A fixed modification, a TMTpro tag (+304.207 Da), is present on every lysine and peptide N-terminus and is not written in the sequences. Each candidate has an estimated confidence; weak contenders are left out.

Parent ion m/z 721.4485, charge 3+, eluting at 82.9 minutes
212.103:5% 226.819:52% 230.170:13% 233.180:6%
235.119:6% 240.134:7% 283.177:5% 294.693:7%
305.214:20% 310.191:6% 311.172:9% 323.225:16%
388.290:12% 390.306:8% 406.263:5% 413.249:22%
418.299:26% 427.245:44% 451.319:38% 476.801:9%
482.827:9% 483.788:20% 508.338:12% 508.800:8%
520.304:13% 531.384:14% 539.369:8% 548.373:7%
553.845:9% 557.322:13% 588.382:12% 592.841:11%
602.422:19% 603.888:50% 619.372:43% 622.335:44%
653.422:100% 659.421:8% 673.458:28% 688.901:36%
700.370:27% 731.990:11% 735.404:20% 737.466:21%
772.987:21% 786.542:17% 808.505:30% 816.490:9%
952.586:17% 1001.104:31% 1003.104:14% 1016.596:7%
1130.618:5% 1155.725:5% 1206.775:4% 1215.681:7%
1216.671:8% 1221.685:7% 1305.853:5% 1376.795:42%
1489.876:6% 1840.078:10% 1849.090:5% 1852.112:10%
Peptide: LLAALPFKPTGAQAR, high
Modifications: only the fixed ones | Monoisotopic mass: 2161.3232 Da | Precursor error: +0.2 ppm | Intensity explained: 23% | Bonds covered: 6 of 14 | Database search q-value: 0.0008 | Precursor neutral mass: 2161.324 Da | Order taken from the database: P6-K8, P9-R15
Explained peaks:
305.214 → cleaved tag
390.306 → a1
418.299 → b1
531.384 → b2
602.422 → b3
673.458 → b4
688.901 → y10 2+
700.370 → y7
731.990 → b8 2+
786.542 → b5
816.490 → y13 2+
1376.795 → y10
1489.876 → y11

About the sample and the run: The proteins underwent trypsin digestion. MS used: Orbitrap Fusion Lumos.